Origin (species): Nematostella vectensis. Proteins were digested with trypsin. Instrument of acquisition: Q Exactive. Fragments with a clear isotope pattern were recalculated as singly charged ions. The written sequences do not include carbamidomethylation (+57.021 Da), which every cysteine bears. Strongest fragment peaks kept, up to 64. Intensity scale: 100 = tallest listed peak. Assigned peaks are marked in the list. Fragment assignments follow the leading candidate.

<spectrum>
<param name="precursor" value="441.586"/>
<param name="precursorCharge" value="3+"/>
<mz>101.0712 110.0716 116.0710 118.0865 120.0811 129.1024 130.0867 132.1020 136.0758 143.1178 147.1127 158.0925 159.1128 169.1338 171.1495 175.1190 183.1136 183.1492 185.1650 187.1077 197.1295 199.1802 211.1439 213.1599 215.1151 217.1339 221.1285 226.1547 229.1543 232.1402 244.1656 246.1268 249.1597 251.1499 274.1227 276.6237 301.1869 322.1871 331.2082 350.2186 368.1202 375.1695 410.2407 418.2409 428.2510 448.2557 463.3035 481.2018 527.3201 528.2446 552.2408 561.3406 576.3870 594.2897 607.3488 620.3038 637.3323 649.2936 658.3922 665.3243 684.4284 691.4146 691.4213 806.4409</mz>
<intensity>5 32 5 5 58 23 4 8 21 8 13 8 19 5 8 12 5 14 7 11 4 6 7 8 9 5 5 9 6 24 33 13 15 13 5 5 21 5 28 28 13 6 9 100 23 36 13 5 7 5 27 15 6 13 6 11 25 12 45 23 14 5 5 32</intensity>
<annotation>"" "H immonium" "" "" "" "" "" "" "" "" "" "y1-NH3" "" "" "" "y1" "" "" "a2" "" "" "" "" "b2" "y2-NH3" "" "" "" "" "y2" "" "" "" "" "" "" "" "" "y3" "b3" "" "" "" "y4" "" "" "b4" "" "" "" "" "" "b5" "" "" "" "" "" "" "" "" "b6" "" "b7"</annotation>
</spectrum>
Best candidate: VLHLLDDVSVGR, confident, 99%
Modifications: none
Formula: C58H99N17O18
Share of listed intensity explained: 32%
Cleavages seen: 10 of 11
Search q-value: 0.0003
Species: Nematostella vectensis
Measured neutral mass: 1321.736 Da